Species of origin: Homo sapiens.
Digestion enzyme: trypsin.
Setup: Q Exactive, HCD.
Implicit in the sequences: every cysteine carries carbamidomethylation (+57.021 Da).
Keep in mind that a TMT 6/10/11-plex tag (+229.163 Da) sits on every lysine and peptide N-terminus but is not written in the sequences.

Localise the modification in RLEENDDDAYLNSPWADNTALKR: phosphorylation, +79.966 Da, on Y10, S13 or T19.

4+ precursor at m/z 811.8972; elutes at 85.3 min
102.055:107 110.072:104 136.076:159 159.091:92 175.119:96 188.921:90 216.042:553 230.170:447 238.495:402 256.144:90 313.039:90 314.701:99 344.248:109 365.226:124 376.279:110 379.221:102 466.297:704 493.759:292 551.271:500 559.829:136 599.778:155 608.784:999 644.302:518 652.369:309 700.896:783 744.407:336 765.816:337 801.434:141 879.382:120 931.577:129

The modified residue is Y10: RLEENDDDAY[Phospho]LNSPWADNTALKR. ion(s): y(11)^2 at 744.407, b(10)^2 at 765.816 and y(12)^2 at 801.434 | fits: Y10 | does not fit: S13. Y10 fits y(6)^2 at 466.297, y(10)^2 at 700.896 and b(10)^2 at 765.816; the alternative, T19, fails to.

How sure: 99%
Fragment matches: 608.784 b(8)^2 | 700.896 y(10)^2 | 466.297 y(6)^2 | 216.042 imm(Y(ph)) | 644.302 b(9)^2 | 551.271 b(7)^2 | 230.170 tag ion | 765.816 b(10)^2 | 744.407 y(11)^2 | 652.369 y(9)^2 | 493.759 b(6)^2 | 136.076 imm(Y) | 599.778 b(8)-H2O^2 | 801.434 y(12)^2 | 879.382 b(12)^2 | 102.055 imm(E) | 379.221 b(4)^2 | 314.701 b(3)^2 | 175.119 y(1) | 159.091 imm(W)